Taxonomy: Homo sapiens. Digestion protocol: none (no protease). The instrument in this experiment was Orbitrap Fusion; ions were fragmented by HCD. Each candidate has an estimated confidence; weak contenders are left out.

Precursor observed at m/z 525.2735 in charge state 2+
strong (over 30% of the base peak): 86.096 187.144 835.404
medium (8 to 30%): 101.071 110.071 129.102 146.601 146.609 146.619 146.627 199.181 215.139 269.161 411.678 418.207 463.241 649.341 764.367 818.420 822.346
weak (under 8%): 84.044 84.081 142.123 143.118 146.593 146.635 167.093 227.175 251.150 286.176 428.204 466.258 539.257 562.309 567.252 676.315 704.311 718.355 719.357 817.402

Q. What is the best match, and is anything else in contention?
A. TLADSVGHHL
Confidence in the match: very strong, 99%

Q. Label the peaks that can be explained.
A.
imm(L/I) 86.096
imm(H) 110.071
a2 187.144
b2 215.139
y2-H2O 251.150
y2 269.161
b3 286.176
y8^2 418.207
y4 463.241
y5 562.309
y6 649.341
y7 764.367
y8-H2O 817.402
y8 835.404

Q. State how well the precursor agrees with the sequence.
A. Calc. m/z 525.2724, error +2.2 ppm.

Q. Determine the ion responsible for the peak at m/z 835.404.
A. The peak at m/z 835.404 is assigned to y8, which represents the last 8 residues (ADSVGHHL), charge 1+.

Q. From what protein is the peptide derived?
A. Transportin-1 (TNPO1, Q92973), residues 555 to 564 (shared; other genes: 1).